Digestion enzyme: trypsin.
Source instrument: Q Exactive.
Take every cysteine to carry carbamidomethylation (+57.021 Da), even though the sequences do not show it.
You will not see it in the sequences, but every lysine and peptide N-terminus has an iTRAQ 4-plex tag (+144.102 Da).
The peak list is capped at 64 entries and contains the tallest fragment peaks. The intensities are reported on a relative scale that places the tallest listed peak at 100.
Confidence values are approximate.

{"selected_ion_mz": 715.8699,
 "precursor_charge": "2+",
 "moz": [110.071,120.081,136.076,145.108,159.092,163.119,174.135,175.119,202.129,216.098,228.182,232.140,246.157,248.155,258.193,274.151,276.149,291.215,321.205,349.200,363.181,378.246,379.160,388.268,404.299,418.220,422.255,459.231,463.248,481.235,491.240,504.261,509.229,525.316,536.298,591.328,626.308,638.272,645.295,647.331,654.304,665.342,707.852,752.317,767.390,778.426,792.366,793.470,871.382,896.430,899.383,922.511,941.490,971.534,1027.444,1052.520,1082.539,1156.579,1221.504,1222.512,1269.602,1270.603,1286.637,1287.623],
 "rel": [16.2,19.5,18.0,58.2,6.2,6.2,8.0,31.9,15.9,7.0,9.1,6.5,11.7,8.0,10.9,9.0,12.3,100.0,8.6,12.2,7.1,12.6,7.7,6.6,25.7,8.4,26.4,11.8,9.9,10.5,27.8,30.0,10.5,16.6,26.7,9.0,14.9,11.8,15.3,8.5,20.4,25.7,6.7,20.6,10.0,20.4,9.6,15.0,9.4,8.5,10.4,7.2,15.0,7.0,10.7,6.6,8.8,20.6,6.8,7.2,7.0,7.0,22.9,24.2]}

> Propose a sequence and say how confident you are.
GFCEGGFQIK
How sure: 99%

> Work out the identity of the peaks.
immonium F: 120.081
cleaved tag: 145.108
a1: 174.135
b1: 202.129
y1: 291.215
a2: 321.205
b2: 349.200
y2: 404.299
a3: 481.235
b3: 509.229
b4: 638.272
b6: 752.317
y6: 793.470
b7: 899.383
y7: 922.511
b8: 1027.444
y8: 1082.539

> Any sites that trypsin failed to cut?
There are none.

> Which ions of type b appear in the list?
b1, b2, b3, b4, b6, b7 and b8.

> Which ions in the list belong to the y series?
y1, y2, y6, y7 and y8.

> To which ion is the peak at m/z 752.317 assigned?
The ion b6 accounts for m/z 752.317: the first 6 residues (GFCEGG), charge 1+.